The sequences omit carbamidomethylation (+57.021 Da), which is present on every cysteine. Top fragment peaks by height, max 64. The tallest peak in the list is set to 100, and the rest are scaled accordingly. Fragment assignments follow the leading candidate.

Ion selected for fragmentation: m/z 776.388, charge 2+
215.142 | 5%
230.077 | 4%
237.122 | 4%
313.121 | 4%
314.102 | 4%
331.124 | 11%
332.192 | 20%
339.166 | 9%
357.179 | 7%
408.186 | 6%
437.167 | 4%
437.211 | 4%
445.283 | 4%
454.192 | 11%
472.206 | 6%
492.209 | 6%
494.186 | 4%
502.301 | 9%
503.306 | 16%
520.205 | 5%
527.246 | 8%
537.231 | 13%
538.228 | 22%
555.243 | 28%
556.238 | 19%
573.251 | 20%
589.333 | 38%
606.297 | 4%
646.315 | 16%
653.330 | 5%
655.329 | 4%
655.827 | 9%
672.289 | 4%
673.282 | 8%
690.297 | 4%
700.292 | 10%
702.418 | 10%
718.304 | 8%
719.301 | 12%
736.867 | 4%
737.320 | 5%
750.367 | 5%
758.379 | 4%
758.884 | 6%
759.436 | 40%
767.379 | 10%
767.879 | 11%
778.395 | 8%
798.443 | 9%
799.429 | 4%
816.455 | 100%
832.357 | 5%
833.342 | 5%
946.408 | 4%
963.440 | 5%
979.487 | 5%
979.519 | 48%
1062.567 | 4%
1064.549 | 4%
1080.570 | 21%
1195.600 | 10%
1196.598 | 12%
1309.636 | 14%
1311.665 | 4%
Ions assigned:
332.192	y3
445.283	y4
502.301	y5
589.333	y6
702.418	y7
759.436	y8
816.455	y9
979.519	y10
1080.570	y11
1195.600	y12
1309.636	y13
655.329	y13(2+)
357.179	b3
472.206	b4
573.251	b5
963.440	b9
798.443	y9-18
799.429	y9-17
1062.567	y11-18
646.315	y13-18(2+)
339.166	b3-18
454.192	b4-18
555.243	b5-18
718.304	b6-18
719.301	b6-17
832.357	b8-18
833.342	b8-17
946.408	b9-17
215.142	a2
767.379	prec-18(2+)
767.879	prec-17(2+)
230.077	int. ND
331.124	int. NDT
437.167	int. DTYG
494.186	int. NDTY
1196.598	y12 M+1
Shortlist:
1. EINDTYGGLSGLGQK - 99%
Calculated mass: 1550.7577 Da
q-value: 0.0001
Neutral mass: 1550.761 Da
Residues the ladder does not order: E1-I2, G13-K15

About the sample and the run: Sample from Adineta vaga. The sample: material: whole animal soluble protein extract. Protease: trypsin. The instrument used was timsTOF Pro.